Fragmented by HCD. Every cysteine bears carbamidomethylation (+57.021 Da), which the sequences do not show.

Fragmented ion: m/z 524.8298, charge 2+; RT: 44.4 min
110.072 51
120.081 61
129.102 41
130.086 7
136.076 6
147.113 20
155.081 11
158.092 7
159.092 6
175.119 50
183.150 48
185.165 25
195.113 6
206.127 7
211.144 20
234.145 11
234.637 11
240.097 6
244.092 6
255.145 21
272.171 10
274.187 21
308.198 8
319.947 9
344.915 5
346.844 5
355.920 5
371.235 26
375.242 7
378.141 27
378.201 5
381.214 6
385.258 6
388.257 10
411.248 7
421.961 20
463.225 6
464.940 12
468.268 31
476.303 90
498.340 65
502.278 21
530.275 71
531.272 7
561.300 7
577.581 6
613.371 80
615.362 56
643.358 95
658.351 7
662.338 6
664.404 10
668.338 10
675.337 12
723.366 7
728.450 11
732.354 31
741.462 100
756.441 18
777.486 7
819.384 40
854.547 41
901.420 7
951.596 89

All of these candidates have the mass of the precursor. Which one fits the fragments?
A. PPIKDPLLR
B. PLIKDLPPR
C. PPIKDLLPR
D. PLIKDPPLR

C, sequence PPIKDLLPR. The b and y ion matches total 10 for A, 6 for B, 14 for C and 6 for D.

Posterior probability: 0.99
Identified fragments:
- 175.119: y1
- 272.171: y2
- 385.258: y3
- 498.340: y4
- 613.371: y5
- 741.462: y6
- 371.235: y6++
- 854.547: y7
- 951.596: y8
- 476.303: y8++
- 195.113: b2
- 308.198: b3
- 664.404: b6
- 777.486: b7
- 158.092: y1-NH3
- 255.145: y2-NH3